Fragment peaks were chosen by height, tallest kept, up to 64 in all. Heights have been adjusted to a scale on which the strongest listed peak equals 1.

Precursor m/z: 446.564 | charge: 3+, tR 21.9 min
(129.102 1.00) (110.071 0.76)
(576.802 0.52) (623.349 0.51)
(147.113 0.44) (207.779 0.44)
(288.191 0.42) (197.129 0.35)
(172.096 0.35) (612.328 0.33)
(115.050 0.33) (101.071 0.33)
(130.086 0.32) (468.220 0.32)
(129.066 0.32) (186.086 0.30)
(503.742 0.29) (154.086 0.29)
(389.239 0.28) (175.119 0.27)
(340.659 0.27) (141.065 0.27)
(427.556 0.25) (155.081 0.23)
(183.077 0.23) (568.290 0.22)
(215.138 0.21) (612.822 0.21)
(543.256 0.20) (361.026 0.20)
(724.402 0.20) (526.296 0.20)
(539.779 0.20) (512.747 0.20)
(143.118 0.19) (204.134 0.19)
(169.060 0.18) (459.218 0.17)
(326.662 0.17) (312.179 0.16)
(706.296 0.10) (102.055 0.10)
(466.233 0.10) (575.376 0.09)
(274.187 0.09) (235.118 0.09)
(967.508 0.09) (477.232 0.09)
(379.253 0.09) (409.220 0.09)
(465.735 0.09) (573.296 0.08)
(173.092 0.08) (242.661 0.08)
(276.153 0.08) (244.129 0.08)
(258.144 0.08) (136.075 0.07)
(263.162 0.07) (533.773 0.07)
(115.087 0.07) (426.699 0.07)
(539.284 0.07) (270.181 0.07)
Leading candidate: GGAGQDKTPHLEK
Est. probability: 0.99
Elemental formula: C56H92N18O20
Monoisotopic mass: 1336.6735 Da
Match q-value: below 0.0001
Protein match: Small ribosomal subunit protein uS5 (rpsE, A0A9R0NRB9)
Protein's organism: Amycolatopsis mediterranei
Neutral mass: 1336.670 Da
Stretches of unproven order: G4-Q5, D6-K7
Fragment assignments:
129.10 y1-H2O
110.07 H immonium
576.80 y10^2
623.35 y5
147.11 y1
612.33 y11^2
115.05 b2
101.07 Q immonium
130.09 y1-NH3
186.09 b3
389.24 y3
427.56 y12^3
568.29 y10-NH3^2
724.40 y6
526.30 y4
539.78 y9-NH3^2
312.18 y5^2
102.06 E immonium
967.51 y8
276.15 y2
258.14 y2-H2O
539.28 y9-H2O^2

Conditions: The sample was sourced from Amycolatopsis mediterranei S699. Experimental condition: material: cells. Proteins were proteolysed with trypsin. The experiment used Q Exactive as its mass spectrometer.